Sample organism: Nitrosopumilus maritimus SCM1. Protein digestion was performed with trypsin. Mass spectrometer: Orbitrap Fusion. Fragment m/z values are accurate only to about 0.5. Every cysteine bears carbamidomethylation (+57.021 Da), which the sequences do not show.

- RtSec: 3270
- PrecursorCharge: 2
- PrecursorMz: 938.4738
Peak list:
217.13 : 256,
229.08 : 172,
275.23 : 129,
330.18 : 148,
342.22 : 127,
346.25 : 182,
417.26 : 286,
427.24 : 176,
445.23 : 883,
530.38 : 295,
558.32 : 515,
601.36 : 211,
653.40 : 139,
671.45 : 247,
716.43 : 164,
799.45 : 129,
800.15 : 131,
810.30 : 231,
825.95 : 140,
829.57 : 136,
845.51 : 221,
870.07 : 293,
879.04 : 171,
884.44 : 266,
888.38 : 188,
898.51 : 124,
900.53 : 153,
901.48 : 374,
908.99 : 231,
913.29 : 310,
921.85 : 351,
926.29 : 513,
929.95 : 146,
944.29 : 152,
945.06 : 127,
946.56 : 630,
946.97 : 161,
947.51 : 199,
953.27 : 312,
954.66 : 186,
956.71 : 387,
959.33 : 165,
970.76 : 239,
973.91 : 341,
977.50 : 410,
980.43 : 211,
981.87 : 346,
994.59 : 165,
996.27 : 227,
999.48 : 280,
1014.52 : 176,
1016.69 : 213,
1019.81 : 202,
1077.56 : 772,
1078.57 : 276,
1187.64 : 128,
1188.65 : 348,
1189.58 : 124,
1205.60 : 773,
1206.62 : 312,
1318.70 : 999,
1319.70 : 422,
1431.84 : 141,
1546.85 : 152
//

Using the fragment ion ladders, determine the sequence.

The neutral mass calculated from the precursor m/z 938.4738 and charge 2+ is 1874.933 Da.

y series (read from the C-terminus; start 19.018, water plus a proton):
y(n) 275.23: +256.21 = possibly K/Q + K/Q
y(n) 346.25: +71.02 = A
y(n) 417.26: +71.01 = A
y(n) 530.38: +113.12 = L/I
y(n) 601.36: +70.98 = A
y(n) 716.43: +115.07 = D
y(n) 845.51: +129.08 = E
y(n) 946.56: +101.05 = T
y(n) 1077.56: +131.00 = M
y(n) 1205.60: +128.04 = K/Q
y(n) 1318.70: +113.10 = L/I
y(n) 1431.84: +113.14 = L/I
y(n) 1546.85: +115.01 = D
MH+ exceeds the last y ion by 329.09, corresponding to residues not identified by this step

The b series is read from the N-terminus and starts from a proton (1.007):
b2 217.13: +216.12 = a gap (could be D + T, or E + S, in either order)
b3 330.18: +113.05 = L/I
b4 445.23: +115.05 = D
b5 558.32: +113.09 = L/I
b6 671.45: +113.13 = L/I
b7 799.45: +128.00 = K/Q

Result: <gap 216.12>LDLL(K/Q)MTEDALAA<gap 256.21>, incomplete where a mass is shown. Any L could be I.

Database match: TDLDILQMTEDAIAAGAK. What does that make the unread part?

216.12: TD, 216.075 by calculation
256.21: GAK, 256.154 by calculation
Whole peptide: calculated 1874.930 Da, measured 1874.933.

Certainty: 0.99
Explained peaks: 217.13 [b2], 275.23 [y3], 330.18 [b3], 346.25 [y4], 417.26 [y5], 427.24 [b4-18], 445.23 [b4], 530.38 [y6], 558.32 [b5], 601.36 [y7], 653.40 [b6-18], 671.45 [b6], 716.43 [y8], 799.45 [b7], 845.51 [y9], 946.56 [y10], 1014.52 [b9-17], 1077.56 [y11], 1078.57 [y11 isotope], 1187.64 [y12-18], 1205.60 [y12], 1206.62 [y12 isotope], 1318.70 [y13], 1319.70 [y13 isotope], 1431.84 [y14], 1546.85 [y15]